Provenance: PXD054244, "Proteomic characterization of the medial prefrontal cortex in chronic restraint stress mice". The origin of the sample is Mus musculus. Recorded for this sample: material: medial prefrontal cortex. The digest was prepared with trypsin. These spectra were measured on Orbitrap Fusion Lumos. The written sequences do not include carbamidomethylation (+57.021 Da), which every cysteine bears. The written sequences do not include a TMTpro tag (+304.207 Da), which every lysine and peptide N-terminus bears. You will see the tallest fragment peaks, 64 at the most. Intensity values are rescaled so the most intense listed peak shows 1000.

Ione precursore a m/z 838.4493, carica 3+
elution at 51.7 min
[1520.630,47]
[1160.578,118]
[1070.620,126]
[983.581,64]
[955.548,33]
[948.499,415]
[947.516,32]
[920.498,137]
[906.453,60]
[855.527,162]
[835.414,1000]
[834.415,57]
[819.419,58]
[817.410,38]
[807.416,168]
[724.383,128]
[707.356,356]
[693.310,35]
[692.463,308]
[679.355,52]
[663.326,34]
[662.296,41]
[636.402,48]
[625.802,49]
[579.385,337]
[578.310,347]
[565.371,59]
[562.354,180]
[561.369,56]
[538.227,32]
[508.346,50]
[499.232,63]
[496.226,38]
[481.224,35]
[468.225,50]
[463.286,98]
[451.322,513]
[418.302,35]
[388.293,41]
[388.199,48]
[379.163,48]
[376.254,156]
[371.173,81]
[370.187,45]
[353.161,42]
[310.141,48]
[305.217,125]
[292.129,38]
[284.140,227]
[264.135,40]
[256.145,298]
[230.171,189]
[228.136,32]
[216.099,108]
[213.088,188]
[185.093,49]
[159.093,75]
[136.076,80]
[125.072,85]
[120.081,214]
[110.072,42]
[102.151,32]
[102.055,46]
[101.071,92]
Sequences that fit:
- ASDEQIPDPWSQYLQK [99%]
Modified residues: only the fixed ones
Chemical formula: C101[13C]14H175N23[15N]4O35
Precursor mass error: +6.6 ppm
Bond coverage: 13 of 15
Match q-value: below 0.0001
Taxon: Mus musculus
Neutral mass: 2512.326 Da
Fragment ions: b5 835.414; y1 451.322; b6 948.499; b4 707.356; b3 578.310; y2 579.385; y3 692.463; internal-PW-28 256.145; internal-PW 284.140; internal-PD 213.088; y2-17 562.354; a5 807.416; y4 855.527; b1 376.254; a6 920.498; y6 1070.620; whole tag 305.217; b8 1160.578; internal-SQ 216.099; b2 463.286; imm(Q) 101.071; internal-PWS 371.173; imm(Y) 136.076; imm(W) 159.093; y5 983.581; internal-PWSQ 499.232; y2-18 561.369; internal-PD-28 185.093; internal-SQY 379.163; internal-PDP 310.141; imm(E) 102.055; internal-PWS-18 353.161; internal-PWSQY 662.296; internal-QY-28 264.135; internal-QY 292.129; b5-18 817.410